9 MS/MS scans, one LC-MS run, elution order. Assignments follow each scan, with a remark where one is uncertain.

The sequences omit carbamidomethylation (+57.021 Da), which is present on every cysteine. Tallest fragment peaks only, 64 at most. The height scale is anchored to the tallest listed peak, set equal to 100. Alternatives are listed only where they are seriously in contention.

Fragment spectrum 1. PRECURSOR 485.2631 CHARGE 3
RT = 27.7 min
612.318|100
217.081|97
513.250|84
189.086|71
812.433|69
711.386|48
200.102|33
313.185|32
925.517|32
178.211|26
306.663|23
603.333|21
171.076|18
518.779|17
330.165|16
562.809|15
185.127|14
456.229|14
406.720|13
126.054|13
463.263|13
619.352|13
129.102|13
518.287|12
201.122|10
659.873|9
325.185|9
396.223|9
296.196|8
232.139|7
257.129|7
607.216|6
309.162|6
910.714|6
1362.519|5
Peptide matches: {"SEIAQLTVVGSHGR": "very strong, 99%"}
Modified residues: none | Formula: C61H104N20O21 | Monoisotopic mass: 1452.7685 Da | Matched intensity: 83% | Observed mass: 1452.767 Da | Residues the ladder does not order: S1-E2, A4-Q5, S11-H12, G13-R14
Interpreted peaks: 185.127 (IA internal); 189.086 (a2); 200.102 (AQ internal); 201.122 (TV internal); 217.081 (b2); 232.139 (y2); 257.129 (y5(2+)); 306.663 (y6(2+)); 313.185 (IAQ internal); 330.165 (b3); 406.720 (y8(2+)); 456.229 (y4); 463.263 (y9(2+)); 513.250 (y5); 518.287 (y10-H2O(2+)); 518.779 (y10-NH3(2+)); 562.809 (y11(2+)); 612.318 (y6); 619.352 (y12(2+)); 711.386 (y7); 812.433 (y8); 925.517 (y9)

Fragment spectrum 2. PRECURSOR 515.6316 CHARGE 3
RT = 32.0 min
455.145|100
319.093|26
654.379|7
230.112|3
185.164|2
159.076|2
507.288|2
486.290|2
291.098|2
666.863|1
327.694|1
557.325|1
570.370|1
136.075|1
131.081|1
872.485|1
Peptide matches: {"LVGYVTGAVDPVKAR": "weak, 60%"}
Observed mass: 1543.873 Da
Interpreted peaks: 136.075 (immonium Y); 185.164 (a2); 507.288 (y10(2+)); 570.370 (y5); 666.863 (y13(2+))

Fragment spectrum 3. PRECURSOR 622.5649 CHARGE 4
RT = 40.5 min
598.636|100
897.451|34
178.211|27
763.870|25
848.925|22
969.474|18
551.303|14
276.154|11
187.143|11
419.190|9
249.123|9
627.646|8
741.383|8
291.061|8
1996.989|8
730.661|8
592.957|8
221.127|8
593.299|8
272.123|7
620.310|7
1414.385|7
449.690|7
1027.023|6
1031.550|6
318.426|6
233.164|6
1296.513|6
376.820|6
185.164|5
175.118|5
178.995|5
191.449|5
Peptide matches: {"STTFLGSPGLGNLRGDESFPHAAR": "strong, 90%"}
Modified residues: none | Formula: C108H167N33O35 | Monoisotopic mass: 2486.2302 Da | Matched intensity: 63% | From protein: Iron-sulfur cluster binding protein (MSMEI_0578, I7G3K6) | Observed mass: 2486.230 Da | Residues the ladder does not order: S1-L5, G9-L10, G11-F19, P20-A23
Interpreted peaks: 175.118 (y1); 221.127 (TF-CO internal); 249.123 (TF internal); 272.123 (b3-H2O); 276.154 (y5(2+)); 419.190 (b4-H2O); 551.303 (y5); 598.636 (y17(3+)); 627.646 (y18(3+)); 763.870 (y14(2+)); 848.925 (y16(2+)); 897.451 (y17(2+)); 969.474 (y19(2+))

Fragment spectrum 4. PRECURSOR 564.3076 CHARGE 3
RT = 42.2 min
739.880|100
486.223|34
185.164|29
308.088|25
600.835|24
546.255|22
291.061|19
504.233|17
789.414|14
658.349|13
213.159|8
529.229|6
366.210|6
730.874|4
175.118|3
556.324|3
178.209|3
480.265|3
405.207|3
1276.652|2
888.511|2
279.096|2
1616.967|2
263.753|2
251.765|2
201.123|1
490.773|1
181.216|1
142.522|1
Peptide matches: {"LVYDLQLDREISAR": "very strong, 99%"}
Modified residues: none | Formula: C74H123N21O24 | Monoisotopic mass: 1689.9050 Da | Matched intensity: 59% | Observed mass: 1689.901 Da | Residues the ladder does not order: L5-Q6, L7-D8, R9-A13
Interpreted peaks: 175.118 (y1); 185.164 (a2); 201.123 (IS internal); 213.159 (b2); 279.096 (YD internal); 366.210 (y6(2+)); 480.265 (y8(2+)); 600.835 (y10(2+)); 658.349 (y11(2+)); 730.874 (y12-H2O(2+)); 739.880 (y12(2+)); 789.414 (y13(2+))

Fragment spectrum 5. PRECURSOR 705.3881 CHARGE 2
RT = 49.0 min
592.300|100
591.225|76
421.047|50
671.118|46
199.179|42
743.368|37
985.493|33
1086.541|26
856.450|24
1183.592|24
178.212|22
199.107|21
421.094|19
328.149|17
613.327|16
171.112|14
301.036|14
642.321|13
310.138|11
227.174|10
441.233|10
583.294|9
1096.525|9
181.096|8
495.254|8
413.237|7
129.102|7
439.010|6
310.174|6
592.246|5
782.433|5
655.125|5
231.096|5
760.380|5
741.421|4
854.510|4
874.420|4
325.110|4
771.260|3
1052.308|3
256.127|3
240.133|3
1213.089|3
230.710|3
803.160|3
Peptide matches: {"LIPTEITFANYK": "very strong, 99%"}
Modified residues: none | Formula: C67H104N14O19 | Monoisotopic mass: 1408.7602 Da | Matched intensity: 57% | From protein: Sugar-transport integral membrane protein ABC transporter SugB (sugB, I7GDG1) | Observed mass: 1408.762 Da | Residues the ladder does not order: A9-N10, Y11-K12
Interpreted peaks: 129.102 (y1-H2O); 171.112 (PT-CO internal); 181.096 (PT-H2O internal); 199.107 (PT internal); 199.179 (a2); 227.174 (b2); 231.096 (TE internal); 310.138 (PTE-H2O internal); 310.174 (y2); 328.149 (PTE internal); 441.233 (IPTE internal); 495.254 (y4); 583.294 (y10-H2O(2+)); 592.300 (y10(2+)); 642.321 (y5); 743.368 (y6); 856.450 (y7); 985.493 (y8); 1086.541 (y9); 1183.592 (y10)

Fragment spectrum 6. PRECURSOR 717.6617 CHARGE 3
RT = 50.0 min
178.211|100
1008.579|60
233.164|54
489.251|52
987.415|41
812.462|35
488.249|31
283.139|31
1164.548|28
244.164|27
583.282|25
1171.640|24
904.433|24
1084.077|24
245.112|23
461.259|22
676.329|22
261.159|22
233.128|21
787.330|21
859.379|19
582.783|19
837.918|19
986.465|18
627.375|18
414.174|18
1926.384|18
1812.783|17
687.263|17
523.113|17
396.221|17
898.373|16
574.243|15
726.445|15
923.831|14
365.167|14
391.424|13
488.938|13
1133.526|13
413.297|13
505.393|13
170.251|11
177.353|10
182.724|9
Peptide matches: {"FHEPFEAEPYDLTAEMPK": "strong, 90%"}
Modified residues: none | Formula: C99H139N21O31S | Monoisotopic mass: 2149.9667 Da | Matched intensity: 21% | Observed mass: 2149.963 Da | Residues the ladder does not order: F1-E3, P4-E6, A7-E8, P9-Y10, D11-L12, T13-M16, P17-K18
Interpreted peaks: 244.164 (y2); 414.174 (b3); 582.783 (y10(2+)); 583.282 (y10(2+) isotope); 676.329 (y6); 787.330 (b6); 904.433 (y8); 987.415 (b8); 1164.548 (y10)

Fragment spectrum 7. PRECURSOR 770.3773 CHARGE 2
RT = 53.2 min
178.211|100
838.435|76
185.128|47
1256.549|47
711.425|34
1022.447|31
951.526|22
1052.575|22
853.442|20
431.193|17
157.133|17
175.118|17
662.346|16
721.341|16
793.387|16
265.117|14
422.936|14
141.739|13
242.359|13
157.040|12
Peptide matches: {"LAVSFNDMAESLSR": "strong, 90%"}
Modified residues: none | Formula: C65H106N18O23S | Monoisotopic mass: 1538.7399 Da | Matched intensity: 34% | From protein: Sensor histidine kinase MtrB (mtrB, A0QTK3) | Observed mass: 1538.740 Da | Residues the ladder does not order: L1-A2, S4-F5, N6-D7, A9-S13
Interpreted peaks: 157.133 (a2); 175.118 (y1); 185.128 (b2); 662.346 (y6); 793.387 (y7); 1022.447 (y9); 1256.549 (y11)

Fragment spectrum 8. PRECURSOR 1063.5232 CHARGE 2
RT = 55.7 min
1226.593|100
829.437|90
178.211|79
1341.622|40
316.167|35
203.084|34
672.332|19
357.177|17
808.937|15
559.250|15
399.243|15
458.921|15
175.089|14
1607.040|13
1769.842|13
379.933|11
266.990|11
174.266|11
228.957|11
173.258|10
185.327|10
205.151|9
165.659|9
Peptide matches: {"AMILDGAIDPNADPVEESIR": "strong, 90%"}
Modified residues: none | Formula: C90H148N24O33S | Monoisotopic mass: 2125.0361 Da | Matched intensity: 59% | From protein: Tripeptidyl-peptidase B Serine peptidase MEROPS family S33 (MSMEI_4195, I7G4U3) | Observed mass: 2125.032 Da | Residues the ladder does not order: A1-M2, L4-A7, P10-D13, P14-R20
Interpreted peaks: 175.089 (a2); 203.084 (b2); 316.167 (b3); 357.177 (LDGA internal); 672.332 (b7); 829.437 (y7); 1226.593 (y11); 1341.622 (y12)

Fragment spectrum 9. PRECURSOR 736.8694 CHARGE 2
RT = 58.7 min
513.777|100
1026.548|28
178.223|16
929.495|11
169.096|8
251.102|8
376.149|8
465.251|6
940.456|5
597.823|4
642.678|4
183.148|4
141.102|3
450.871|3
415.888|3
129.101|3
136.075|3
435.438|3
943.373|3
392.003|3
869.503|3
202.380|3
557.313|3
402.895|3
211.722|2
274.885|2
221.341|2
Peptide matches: {"DYPAPPGAFWVPR": "strong, 90%"}
Modified residues: none | Formula: C72H97N17O17 | Monoisotopic mass: 1471.7248 Da | Matched intensity: 75% | From protein: Phospholipid/glycerol acyltransferase (MSMEI_6240, I7GFR2) | Observed mass: 1471.724 Da | Residues the ladder does not order: D1-Y2, P6-F9, W10-R13
Interpreted peaks: 136.075 (immonium Y); 141.102 (PA-CO internal); 169.096 (PA internal); 251.102 (a2); 376.149 (b3); 465.251 (y8(2+)); 513.777 (y9(2+)); 557.313 (y4); 597.823 (y11(2+)); 929.495 (y8); 1026.548 (y9)

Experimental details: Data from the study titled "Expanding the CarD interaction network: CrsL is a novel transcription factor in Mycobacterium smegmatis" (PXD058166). Organism(s): Mycolicibacterium smegmatis. Experimental condition: material: cells; genotype: CarD-FLAG; treatment: anhydrotetracycline induction; dose: 1 ng/mL anhydrotetracycline; time: stationary phase (24 h); medium: Middlebrook 7H9 with 0.2% glycerol and 0.05% Tween 80; extract: anti-FLAG immunoprecipitation eluate. The enzyme used for digestion was trypsin. Instrument = Orbitrap Fusion Lumos; fragmentation = HCD.